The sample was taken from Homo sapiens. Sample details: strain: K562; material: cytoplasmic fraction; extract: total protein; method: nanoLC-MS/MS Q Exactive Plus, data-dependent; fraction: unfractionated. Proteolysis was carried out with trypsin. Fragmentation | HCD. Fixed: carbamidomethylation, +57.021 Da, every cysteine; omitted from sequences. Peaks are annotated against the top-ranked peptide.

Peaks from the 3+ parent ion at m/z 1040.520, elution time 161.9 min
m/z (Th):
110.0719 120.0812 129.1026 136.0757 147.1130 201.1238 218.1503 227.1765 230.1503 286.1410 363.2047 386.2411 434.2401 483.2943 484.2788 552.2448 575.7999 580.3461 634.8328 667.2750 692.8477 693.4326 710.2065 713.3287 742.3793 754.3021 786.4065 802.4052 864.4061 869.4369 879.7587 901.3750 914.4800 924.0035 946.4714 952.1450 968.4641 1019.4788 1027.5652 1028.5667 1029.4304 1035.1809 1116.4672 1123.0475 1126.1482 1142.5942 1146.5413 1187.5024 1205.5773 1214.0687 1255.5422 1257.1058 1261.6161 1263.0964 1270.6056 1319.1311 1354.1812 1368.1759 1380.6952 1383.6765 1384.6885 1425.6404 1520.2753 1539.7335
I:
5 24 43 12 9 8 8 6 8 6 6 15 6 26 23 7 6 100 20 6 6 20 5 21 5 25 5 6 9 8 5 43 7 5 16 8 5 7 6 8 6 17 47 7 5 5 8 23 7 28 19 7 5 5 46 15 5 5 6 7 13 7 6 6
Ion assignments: imm H = 110.0719, imm F = 120.0812, y1-H2O = 129.1026, y1 = 147.1130, b2 = 201.1238, y2 = 218.1503, int. DLG = 286.1410, int. PPPA = 363.2047, y4 = 386.2411, int. PPPAA = 434.2401, y5 = 483.2943, y9++ = 484.2788, y6 = 580.3461, y11++ = 634.8328, y7 = 693.4326, b12++ = 713.3287, b7 = 864.4061, y17-H2O++ = 924.0035, b20++ = 1214.0687, b10 = 1255.5422, b21++ = 1270.6056, b22++ = 1319.1311, y12 = 1383.6765, b12 = 1425.6404
Sequence: SLFNRMDFEDLGLVVDWDHHLPPPAAK (high, 99%)
Mods: none
Elemental formula: C143H211N37O40S
Share of listed intensity explained: 55%
Bond coverage: 13 of 26
Taxon: Homo sapiens
Observed mass: 3118.538 Da
Order not shown by the fragments: S1-L2, F3-D7, F8-D10, L11-G12, L13-V15, W17-D18, P24-A25